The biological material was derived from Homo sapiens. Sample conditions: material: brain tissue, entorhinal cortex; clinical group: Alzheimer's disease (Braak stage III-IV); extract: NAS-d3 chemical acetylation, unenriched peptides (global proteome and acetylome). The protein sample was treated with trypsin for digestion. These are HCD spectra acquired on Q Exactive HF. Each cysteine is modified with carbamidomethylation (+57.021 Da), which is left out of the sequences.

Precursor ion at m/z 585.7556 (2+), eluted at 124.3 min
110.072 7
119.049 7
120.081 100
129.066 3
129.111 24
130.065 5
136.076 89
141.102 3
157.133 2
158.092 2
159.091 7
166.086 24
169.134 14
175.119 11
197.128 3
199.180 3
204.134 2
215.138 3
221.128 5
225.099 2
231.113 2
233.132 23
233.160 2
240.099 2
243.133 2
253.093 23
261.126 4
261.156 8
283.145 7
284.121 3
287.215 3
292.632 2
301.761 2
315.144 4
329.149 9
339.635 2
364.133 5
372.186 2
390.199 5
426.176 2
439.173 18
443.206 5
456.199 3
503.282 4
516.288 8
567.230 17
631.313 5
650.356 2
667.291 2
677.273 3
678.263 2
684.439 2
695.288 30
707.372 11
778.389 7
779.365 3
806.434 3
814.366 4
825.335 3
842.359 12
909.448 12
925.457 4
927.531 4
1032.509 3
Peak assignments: 166.086 is y_1 +F, 329.149 is y_2 +Y, 253.093 is b_2 +DH, 439.173 is b_3 +W, 567.230 is b_4 +Q, 284.121 is b_4++, 695.288 is b_5 +Q, 842.359 is b_6 +F, 677.273 is b_5-H2O, 678.263 is b_5-NH3, 339.635 is b_5-NH3++, 825.335 is b_6-NH3, 225.099 is a_2, 667.291 is a_5, 814.366 is a_6, 315.144 is internal-WQ, 443.206 is internal-WQQ, 110.072 is H immonium, 120.081 is F immonium, 136.076 is Y immonium, 159.091 is W immonium
Proposed sequence: DHWQQFYF (very strong)
PTMs: none | Molecular formula: C58H67N13O14 | Theoretical neutral mass: 1169.4930 Da | Matched intensity: 61% | Bond coverage: 6 of 7 | Protein's organism: Homo sapiens | Cleavage: one end was not made by the enzyme | Residues the ladder does not order: D1-H2